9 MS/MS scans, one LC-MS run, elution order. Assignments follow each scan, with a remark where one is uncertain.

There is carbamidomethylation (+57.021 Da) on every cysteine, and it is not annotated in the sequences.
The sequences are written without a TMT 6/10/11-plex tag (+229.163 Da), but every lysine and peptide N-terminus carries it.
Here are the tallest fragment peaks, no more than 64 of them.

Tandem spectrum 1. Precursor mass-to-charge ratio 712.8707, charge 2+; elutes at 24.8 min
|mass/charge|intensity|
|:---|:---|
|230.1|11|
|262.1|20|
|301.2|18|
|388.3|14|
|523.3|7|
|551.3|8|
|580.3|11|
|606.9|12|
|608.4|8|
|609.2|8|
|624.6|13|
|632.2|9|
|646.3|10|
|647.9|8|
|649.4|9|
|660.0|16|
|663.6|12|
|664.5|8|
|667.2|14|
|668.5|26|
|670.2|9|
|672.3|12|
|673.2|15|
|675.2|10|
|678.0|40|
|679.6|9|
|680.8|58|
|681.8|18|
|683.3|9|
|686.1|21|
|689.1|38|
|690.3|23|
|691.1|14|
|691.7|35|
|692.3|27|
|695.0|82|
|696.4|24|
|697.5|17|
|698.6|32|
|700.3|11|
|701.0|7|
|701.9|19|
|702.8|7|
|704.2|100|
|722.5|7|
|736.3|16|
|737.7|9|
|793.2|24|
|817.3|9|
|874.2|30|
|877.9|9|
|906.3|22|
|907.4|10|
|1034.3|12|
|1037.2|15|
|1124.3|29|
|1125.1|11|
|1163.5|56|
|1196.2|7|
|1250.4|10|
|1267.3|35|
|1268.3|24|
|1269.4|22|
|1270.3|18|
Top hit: ASYGQGLQQ[+0.9840]SR (prob. 0.95)
Mods: deamidation on Q9
Explained intensity: 32%
Explained peaks: y2 (262.1), y5 (632.2), y6 (689.1), y7 (817.3), y8 (874.2), y9 (1037.2), y10 (1124.3), b1 (301.2), b2 (388.3), b3 (551.3), b4 (608.4), b5 (736.3), b6 (793.2), b7 (906.3), b8 (1034.3), b9 (1163.5), b10 (1250.4), y6-NH3 (672.3), a3 (523.3), a4 (580.3), y6 isotope (690.3), b7 isotope (907.4)

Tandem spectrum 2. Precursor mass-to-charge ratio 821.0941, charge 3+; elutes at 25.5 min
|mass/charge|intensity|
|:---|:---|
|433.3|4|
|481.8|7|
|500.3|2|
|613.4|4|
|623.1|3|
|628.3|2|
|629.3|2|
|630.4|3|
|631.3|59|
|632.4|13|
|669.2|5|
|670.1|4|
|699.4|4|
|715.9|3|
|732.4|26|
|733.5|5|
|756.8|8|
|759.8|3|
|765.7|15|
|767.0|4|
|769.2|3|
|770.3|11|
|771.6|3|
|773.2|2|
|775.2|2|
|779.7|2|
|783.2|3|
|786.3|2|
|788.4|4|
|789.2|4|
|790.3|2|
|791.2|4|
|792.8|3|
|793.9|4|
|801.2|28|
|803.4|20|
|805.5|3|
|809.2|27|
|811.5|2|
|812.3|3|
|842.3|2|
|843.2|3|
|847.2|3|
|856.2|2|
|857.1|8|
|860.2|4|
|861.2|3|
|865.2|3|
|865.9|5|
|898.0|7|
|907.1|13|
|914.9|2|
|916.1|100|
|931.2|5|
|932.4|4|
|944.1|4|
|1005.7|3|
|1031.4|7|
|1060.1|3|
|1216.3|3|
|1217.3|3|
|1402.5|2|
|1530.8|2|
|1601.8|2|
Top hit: AAQQAASSSGQ[+0.9840]GQQAQTPTGK (prob. 0.35); alternatively AAQQAASSSGQGQQ[+0.9840]AQTPTGK (prob. 0.30); alternatively AAQQAASSSGQGQ[+0.9840]QAQTPTGK (prob. 0.30)
Explained peaks, assuming the first: y2 (433.3), y4 (631.3), y5 (732.4), y12(2+) (715.9), y14(2+) (803.4), b3 (500.3), b4 (628.3), b5 (699.4), b6 (770.3), b9 (1031.4), b13 (1402.5), b14 (1530.8), b14(2+) (765.7), b15 (1601.8), b15(2+) (801.2), b17(2+) (916.1), y4-H2O (613.4), b17-H2O(2+) (907.1), y4 isotope (632.4), y5 isotope (733.5)

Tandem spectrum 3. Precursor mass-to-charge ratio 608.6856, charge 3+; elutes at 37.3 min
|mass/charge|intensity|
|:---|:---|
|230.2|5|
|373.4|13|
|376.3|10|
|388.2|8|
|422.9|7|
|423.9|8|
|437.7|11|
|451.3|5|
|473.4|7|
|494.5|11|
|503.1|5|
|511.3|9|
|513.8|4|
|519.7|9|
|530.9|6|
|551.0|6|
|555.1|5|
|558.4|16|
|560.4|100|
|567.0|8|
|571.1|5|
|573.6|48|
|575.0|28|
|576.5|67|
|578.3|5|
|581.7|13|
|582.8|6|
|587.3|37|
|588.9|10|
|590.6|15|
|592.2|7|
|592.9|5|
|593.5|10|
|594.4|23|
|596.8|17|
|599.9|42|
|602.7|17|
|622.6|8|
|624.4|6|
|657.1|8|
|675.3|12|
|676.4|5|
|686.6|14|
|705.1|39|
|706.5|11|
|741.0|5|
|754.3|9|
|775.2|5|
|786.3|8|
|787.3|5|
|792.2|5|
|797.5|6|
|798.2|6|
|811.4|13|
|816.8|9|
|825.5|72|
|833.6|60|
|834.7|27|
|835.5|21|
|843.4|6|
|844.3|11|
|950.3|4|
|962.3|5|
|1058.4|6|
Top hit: KSTVLQQQYN[+0.9840]R (prob. 0.75); alternatively KSTVLQQQ[+0.9840]YNR (prob. 0.15)
Explained peaks, assuming the first: b1 (587.3), b3(2+) (388.2), b4(2+) (437.7), b5(2+) (494.5), b6(2+) (558.4), b7(2+) (622.6), b8(2+) (686.6), b10(2+) (825.5), b10-H2O(2+) or b10-NH3(2+) (816.8), precursor-H2O(3+) (602.7)

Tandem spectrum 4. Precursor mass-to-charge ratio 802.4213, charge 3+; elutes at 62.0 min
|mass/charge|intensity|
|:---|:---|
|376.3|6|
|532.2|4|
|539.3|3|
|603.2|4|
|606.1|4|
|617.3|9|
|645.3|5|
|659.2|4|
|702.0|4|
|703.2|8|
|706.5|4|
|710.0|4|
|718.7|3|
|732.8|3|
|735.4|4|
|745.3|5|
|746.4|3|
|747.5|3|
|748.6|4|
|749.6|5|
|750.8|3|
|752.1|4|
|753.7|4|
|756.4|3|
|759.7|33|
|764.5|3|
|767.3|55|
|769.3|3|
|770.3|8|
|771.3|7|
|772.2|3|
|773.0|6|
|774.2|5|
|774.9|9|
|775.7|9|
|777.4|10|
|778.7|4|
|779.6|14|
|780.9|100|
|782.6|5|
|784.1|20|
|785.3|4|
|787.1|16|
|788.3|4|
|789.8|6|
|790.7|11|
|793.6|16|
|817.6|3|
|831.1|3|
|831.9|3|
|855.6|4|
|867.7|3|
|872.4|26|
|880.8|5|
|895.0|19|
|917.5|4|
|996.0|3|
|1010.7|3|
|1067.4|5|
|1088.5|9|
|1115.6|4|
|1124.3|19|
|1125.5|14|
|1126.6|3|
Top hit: NASN[+0.9840]TEKLTDQVMQNPR (prob. 0.90); alternatively N[+0.9840]ASNTEKLTDQVMQNPR (prob. 0.10)
Mods: deamidation on N4
Explained intensity: 23%
Explained peaks, assuming the first: y5 (645.3), y7 (872.4), y9 (1088.5), y13(2+) (895.0), y15(2+) (996.0), b4 (617.3), b9(2+) (710.0), b10(2+) (767.3), b14(2+) (1010.7)

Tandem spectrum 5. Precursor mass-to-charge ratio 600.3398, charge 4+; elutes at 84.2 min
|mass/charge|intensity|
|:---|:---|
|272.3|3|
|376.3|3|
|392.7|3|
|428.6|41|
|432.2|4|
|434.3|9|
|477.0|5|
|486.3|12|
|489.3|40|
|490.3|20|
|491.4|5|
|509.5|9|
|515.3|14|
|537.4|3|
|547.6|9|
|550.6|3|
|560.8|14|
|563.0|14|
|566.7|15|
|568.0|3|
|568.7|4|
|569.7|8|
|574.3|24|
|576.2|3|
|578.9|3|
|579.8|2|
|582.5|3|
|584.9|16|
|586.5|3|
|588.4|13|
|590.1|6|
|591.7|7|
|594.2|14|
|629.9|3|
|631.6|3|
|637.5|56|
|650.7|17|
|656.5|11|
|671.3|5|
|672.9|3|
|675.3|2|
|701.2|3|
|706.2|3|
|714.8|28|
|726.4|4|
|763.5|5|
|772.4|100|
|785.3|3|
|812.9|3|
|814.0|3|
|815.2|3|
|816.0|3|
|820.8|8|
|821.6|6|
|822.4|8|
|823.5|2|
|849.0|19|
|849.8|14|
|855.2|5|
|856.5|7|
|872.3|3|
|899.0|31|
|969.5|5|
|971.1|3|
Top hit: KPVSTTNLQDPGVLGCPR as its M+1 isotope (prob. 0.95)
Mods: only the fixed ones
Explained intensity: 37%
Explained peaks: y2 (272.3), y3 (432.2), y4 (489.3), y8(2+) (428.6), b7(2+) (594.2), b8(2+) (650.7), b9(2+) (714.8), b10(2+) (772.4), a2 (656.5)

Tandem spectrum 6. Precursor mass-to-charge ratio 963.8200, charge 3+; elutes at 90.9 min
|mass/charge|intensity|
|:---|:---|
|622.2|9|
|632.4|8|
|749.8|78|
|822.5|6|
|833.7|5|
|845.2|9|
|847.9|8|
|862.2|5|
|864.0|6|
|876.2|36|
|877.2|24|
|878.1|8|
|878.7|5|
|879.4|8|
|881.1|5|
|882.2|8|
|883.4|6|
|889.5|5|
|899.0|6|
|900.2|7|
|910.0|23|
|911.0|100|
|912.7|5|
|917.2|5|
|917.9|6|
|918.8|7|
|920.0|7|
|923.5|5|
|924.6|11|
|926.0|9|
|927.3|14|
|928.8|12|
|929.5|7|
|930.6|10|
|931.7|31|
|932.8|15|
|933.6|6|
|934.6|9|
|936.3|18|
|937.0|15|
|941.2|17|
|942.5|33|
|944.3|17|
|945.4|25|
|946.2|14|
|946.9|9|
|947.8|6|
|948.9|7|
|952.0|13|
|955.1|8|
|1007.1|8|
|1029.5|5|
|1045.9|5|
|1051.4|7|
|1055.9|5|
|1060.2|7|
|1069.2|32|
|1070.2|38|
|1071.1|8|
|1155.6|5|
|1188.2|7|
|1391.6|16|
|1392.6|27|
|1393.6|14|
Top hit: unassigned

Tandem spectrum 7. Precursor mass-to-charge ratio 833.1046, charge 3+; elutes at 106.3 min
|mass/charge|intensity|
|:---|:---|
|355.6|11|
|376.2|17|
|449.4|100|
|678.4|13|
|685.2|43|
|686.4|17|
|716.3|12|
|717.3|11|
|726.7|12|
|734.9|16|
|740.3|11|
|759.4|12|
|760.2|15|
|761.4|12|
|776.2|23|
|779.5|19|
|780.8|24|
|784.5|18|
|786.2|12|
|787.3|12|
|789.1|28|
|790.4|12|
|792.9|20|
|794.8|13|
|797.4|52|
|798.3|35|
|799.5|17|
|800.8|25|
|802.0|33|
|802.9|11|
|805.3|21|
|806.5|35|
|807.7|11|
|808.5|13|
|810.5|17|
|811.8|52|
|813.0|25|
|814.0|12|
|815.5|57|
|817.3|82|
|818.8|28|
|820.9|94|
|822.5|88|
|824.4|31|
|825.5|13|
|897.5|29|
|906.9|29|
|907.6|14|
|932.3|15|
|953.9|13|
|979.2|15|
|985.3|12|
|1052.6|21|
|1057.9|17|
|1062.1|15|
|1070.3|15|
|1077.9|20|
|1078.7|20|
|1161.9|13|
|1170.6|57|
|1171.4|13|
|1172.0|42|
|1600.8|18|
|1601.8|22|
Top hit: LGGLDYMYSAQGN[+0.9840]GGGPPRK (prob. 0.85); alternatively something else (prob. 0.15)
Mods: deamidation on N13
Explained intensity: 28%
Explained peaks: y1 (376.2), y7 (897.5), y7(2+) (449.4), y12(2+) (678.4), y13(2+) (760.2), y15(2+) (906.9), y19(2+) (1077.9), b5 (685.2), b13 (1600.8), b13(2+) (800.8), y6-H2O (822.5), y9-NH3 or b19-H2O(2+) (1052.6), b5 isotope (686.4), b13 isotope (1601.8)

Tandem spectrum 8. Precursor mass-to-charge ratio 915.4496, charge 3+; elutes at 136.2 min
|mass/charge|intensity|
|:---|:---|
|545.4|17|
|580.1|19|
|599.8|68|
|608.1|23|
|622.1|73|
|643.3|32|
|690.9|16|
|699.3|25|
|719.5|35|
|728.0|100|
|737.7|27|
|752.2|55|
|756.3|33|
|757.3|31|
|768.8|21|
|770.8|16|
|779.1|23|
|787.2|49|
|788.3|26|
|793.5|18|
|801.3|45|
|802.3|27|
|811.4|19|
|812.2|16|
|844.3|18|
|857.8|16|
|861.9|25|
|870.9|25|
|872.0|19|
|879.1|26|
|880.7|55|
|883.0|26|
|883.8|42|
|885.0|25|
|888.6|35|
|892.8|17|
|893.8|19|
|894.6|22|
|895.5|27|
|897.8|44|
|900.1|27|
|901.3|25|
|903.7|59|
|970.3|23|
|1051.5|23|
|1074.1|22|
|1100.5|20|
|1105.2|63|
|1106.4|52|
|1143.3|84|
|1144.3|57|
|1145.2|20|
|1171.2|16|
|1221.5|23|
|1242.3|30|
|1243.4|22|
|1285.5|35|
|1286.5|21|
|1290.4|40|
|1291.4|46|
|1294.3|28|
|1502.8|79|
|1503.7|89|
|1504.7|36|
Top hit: N[+0.9840]VAQYNANHPDFPMQIEQLER (prob. 0.65); alternatively NVAQ[+0.9840]YNANHPDFPMQIEQLER (prob. 0.20); alternatively NVAQYNAN[+0.9840]HPDFPMQIEQLER (prob. 0.05)
Explained peaks, assuming the first: y6 (787.2), y9 (1143.3), y10 (1290.4), y12 (1502.8), y12(2+) (752.2), y17(2+) (1051.5), b4 (643.3), b8 (1105.2), b9 (1242.3), b11(2+) (728.0), b12(2+) (801.3), b17(2+) (1100.5), b19(2+) (1221.5), b20(2+) (1285.5), y13-H2O(2+) (811.4), b15-H2O(2+) or y16(2+) (970.3), y6 isotope (788.3), b8 isotope (1106.4), y9 isotope (1144.3), b9 isotope (1243.4), y12 isotope (1503.7)

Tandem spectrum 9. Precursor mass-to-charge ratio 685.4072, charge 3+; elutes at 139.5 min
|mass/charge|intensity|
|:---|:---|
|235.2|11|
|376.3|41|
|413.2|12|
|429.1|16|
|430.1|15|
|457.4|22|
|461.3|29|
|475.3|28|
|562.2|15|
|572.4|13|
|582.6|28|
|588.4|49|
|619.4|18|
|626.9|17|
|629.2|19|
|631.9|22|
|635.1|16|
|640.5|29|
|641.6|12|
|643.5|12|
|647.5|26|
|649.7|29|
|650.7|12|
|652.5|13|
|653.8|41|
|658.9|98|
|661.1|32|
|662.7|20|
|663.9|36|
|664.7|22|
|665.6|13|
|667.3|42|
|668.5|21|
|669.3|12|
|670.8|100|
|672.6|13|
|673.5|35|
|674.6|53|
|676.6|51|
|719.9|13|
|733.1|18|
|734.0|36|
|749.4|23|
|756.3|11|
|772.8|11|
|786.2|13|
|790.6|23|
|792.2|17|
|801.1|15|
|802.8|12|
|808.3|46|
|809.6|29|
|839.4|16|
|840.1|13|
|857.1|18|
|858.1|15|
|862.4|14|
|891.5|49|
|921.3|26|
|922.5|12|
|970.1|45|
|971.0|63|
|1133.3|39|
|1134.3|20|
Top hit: EALGGQ[+0.9840]ALYPHVLVK (prob. 0.90)
Mods: deamidation on Q6
Explained intensity: 15%
Explained peaks: y1 (376.3), y2 (475.3), y3 (588.4), y9(2+) (635.1), y12(2+) (756.3), b6 (786.2), b7(2+) (429.1), b12(2+) (734.0), b13(2+) (790.6), b14(2+) (840.1)

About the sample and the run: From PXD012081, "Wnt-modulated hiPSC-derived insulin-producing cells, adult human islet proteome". The origin of the sample is Homo sapiens. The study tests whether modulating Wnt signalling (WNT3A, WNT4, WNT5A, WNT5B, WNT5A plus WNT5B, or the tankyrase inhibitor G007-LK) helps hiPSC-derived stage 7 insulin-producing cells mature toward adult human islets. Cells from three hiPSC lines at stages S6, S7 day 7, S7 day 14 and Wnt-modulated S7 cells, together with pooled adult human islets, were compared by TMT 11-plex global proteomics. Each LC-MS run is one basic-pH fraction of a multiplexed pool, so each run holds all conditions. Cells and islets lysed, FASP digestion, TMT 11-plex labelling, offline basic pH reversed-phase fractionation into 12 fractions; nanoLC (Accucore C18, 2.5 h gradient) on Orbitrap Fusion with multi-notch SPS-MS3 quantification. Conditions of this sample: run type: fraction series; material: hiPSC-derived pancreatic endocrine cells and adult pancreatic islets (mixed in TMT pool); extract: basic pH reversed-phase peptide fraction. Proteolytic enzyme: trypsin. Instrument: Orbitrap Fusion, CID. The fragment scans are low resolution (about ±0.5 m/z).